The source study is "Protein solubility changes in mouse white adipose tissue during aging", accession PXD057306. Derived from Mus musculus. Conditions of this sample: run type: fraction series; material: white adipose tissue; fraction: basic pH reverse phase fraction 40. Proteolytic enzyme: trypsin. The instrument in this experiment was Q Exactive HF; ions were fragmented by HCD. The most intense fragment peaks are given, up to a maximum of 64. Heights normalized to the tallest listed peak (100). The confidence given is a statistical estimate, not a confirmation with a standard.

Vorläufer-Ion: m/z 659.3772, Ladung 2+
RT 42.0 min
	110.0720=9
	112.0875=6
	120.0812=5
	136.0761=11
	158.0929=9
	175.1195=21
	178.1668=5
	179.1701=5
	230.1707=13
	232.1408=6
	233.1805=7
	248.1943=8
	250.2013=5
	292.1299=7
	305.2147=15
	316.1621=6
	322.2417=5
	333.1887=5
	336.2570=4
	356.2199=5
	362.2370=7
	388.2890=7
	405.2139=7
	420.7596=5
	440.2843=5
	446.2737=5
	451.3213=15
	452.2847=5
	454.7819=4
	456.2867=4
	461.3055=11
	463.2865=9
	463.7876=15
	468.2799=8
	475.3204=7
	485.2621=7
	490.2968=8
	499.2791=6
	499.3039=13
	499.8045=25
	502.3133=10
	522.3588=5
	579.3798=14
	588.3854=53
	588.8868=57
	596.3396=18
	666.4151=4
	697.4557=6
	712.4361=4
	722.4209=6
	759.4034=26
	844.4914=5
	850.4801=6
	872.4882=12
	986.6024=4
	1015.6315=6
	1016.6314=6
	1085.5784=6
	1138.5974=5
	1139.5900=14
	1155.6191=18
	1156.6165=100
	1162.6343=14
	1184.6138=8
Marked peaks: 112.0875 R-NH3 immonium; 136.0761 Y immonium; 158.0929 y1-NH3; 175.1195 y1; 232.1408 y2; 305.2147 tag ion; 316.1621 y3-NH3; 333.1887 y3; 440.2843 a1; 446.2737 y4; 468.2799 b1; 596.3396 b2; 722.4209 y6; 759.4034 b3; 844.4914 a4; 850.4801 y7; 872.4882 b4
Suggested sequence: [TMTpro]-YQYLLTGR [90%]
Mods: a TMTpro tag on the N-terminus | Formula: C55[13C]7H97N13[15N]2O16 | Theoretical neutral mass: 1316.7413 Da | Bonds covered: 7 of 7 | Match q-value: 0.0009 | Protein match: Metalloproteinase inhibitor 3 (Timp3, P39876) | Precursor neutral mass: 1316.740 Da